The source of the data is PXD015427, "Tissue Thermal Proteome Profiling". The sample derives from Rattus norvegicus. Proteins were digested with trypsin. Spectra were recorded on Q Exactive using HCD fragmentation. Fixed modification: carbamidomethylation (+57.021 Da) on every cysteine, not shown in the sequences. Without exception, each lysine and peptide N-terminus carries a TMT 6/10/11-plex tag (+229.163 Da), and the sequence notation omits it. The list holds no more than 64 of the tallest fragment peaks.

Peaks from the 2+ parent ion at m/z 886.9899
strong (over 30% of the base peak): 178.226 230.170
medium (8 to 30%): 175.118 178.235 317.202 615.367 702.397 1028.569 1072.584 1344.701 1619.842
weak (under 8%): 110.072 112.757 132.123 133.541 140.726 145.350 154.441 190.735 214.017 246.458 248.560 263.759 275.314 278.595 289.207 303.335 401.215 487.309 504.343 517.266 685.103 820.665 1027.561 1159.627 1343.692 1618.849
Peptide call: SLGQSPVEVVFPER, confident, 99%
Modified residues: only the fixed ones
Precursor error: -1.1 ppm
Intensity explained: 37%
Bond coverage: 8 of 13
Measured neutral mass: 1771.965 Da
Peak annotations: 175.118 [y(1)] | 230.170 [cleaved tag] | 289.207 [a(1)] | 317.202 [b(1)] | 401.215 [y(3)] | 487.309 [b(3)] | 615.367 [b(4)] | 702.397 [b(5)] | 1027.561 [b(8)] | 1343.692 [y(12)] | 1344.701 [y(12) iso1]